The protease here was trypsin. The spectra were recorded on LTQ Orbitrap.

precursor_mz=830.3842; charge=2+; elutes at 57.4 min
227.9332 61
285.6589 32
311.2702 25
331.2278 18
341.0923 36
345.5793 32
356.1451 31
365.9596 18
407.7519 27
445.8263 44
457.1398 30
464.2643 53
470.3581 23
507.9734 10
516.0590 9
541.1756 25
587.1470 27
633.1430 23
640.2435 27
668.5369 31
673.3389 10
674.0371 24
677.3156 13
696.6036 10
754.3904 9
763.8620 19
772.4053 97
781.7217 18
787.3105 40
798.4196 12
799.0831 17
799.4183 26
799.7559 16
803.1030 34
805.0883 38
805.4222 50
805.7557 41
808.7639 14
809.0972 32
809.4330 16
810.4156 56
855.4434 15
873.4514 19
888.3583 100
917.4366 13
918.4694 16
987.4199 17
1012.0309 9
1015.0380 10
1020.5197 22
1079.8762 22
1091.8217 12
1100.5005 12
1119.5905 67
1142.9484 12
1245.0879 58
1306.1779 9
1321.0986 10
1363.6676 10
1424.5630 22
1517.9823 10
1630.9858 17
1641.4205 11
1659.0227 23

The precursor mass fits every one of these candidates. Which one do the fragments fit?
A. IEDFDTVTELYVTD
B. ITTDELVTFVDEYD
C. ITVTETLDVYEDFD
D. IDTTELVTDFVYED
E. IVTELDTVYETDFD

B
Number of matched b and y ions: 0 for A, 12 for B, 2 for C, 7 for D and 2 for E.

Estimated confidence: 0.99
Marked peaks: 541.1756: y4, 640.2435: y5, 787.3105: y6, 888.3583: y7, 987.4199: y8, 1100.5005: y9, 673.3389: b6, 772.4053: b7, 873.4514: b8, 1020.5197: b9, 1119.5905: b10, 1363.6676: b12, 754.3904: b7-H2O, 855.4434: b8-H2O